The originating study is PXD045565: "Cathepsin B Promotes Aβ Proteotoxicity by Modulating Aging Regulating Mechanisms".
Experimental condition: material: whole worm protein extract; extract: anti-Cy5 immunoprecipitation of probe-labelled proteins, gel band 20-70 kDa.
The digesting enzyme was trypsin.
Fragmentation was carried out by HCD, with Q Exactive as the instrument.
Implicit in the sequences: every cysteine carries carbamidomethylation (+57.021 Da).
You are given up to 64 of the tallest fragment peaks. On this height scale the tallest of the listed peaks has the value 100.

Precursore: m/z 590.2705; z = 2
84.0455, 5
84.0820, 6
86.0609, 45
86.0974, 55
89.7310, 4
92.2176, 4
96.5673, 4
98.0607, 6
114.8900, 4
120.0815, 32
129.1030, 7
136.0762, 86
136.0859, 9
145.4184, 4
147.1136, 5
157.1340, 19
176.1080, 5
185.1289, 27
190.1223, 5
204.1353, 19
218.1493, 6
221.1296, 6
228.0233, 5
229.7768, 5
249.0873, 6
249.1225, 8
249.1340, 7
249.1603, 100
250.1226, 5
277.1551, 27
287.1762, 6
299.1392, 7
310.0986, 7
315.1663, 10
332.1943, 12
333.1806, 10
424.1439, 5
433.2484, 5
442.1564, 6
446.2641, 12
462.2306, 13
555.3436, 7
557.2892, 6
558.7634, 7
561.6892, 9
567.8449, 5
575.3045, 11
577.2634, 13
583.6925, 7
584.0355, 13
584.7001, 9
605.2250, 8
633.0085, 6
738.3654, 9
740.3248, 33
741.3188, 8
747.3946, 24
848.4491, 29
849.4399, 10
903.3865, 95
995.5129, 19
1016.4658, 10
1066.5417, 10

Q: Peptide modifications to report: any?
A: No, there is none to report.

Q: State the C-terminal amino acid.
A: Arginine (R).

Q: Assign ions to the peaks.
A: y4 462.2306; y5 577.2634; y6 740.3248; y7 903.3865; y8 1016.4658; b2 277.1551; a2 249.1603; immonium E-H2O 84.0455; immonium L/I 86.0974; immonium Y 136.0762

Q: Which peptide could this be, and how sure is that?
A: YIYYDEGTR 0.99

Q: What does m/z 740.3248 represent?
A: It is y6 at m/z 740.3248: the last 6 residues (YDEGTR), charge 1+.

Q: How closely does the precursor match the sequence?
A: Theoretical m/z = 590.2695, thus error = +1.7 ppm.